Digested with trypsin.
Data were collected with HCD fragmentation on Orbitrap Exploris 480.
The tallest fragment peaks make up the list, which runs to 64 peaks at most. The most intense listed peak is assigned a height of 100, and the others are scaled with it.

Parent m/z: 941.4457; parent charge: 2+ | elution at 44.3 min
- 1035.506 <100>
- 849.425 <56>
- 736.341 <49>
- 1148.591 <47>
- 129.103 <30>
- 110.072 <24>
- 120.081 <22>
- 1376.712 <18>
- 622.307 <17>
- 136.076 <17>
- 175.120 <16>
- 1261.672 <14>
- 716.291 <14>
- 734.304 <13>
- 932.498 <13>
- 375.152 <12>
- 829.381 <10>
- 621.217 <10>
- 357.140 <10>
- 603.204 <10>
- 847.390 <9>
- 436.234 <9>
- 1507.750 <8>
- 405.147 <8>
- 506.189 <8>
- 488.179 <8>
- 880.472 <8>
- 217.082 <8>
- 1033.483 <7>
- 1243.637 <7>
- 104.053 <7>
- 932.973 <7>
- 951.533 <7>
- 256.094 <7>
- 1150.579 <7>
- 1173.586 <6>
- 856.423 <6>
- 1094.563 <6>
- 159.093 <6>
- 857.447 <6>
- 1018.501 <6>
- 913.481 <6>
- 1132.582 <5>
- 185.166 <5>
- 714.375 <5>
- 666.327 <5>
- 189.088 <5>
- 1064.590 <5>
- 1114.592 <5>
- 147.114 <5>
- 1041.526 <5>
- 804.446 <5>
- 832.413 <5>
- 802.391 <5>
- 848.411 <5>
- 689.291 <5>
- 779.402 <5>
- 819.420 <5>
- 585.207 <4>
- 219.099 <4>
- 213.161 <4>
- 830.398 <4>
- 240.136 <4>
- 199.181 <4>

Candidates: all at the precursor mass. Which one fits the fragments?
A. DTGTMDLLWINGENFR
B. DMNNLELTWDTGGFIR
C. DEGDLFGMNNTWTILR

Answer: A
Count of matched b and y ions: 16 for A, 1 for B and 4 for C.

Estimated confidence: very high
Explained peaks: 104.053 M immonium | 120.081 F immonium | 159.093 W immonium | 175.120 y(1) | 189.088 a(2) | 217.082 b(2) | 256.094 b(3)-18 | 357.140 b(4)-18 | 375.152 b(4) | 405.147 int. GTMD | 436.234 y(3) | 488.179 b(5)-18 | 506.189 b(5) | 603.204 b(6)-18 | 621.217 b(6) | 716.291 b(7)-18 | 734.304 b(7) | 736.341 y(6) | 829.381 b(8)-18 | 847.390 b(8) | 849.425 y(7) | 1033.483 b(9) | 1035.506 y(8) | 1148.591 y(9) | 1261.672 y(10) | 1376.712 y(11) | 1507.750 y(12)